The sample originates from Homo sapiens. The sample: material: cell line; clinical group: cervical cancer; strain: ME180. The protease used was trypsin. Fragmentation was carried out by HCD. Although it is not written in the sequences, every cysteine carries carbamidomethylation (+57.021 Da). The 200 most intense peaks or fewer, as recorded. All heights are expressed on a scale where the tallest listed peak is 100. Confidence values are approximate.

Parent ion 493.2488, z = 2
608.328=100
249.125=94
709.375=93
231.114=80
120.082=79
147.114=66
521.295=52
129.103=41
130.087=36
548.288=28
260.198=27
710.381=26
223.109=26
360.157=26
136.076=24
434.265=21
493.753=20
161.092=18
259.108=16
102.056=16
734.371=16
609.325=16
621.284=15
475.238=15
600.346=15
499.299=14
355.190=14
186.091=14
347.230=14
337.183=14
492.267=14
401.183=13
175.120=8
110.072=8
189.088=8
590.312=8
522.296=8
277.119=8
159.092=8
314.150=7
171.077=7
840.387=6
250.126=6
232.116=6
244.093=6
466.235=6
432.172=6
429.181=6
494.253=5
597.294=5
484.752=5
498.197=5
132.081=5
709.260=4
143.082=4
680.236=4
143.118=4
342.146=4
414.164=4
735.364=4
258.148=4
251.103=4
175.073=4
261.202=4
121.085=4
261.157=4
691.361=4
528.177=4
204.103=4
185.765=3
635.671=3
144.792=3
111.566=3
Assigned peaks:
a1: 102.056
Imm-F: 120.082
Imm-F M+1: 121.085
y1-18: 129.103
y1-17: 130.087
y1: 147.114
int TS-28: 161.092
int TS-18: 171.077
int SS: 175.073
int TS: 189.088
a2: 249.125
a2 M+1: 250.126
b2-18: 259.108
y2: 260.198
y2 M+1: 261.202
b2: 277.119
y3: 347.230
y7^2: 355.190
b3-18: 360.157
y4: 434.265
y5: 521.295
y5 M+1: 522.296
y6-18: 590.312
y6: 608.328
y6 M+1: 609.325
y7-18: 691.361
y7: 709.375
y7 M+1: 710.381
ID: Q(deam)FTSSSSIK (firm, 99%)
Precursor error: +6.7 ppm
Species: Homo sapiens
Observed mass: 984.483 Da
Order taken from the database: Q1-F2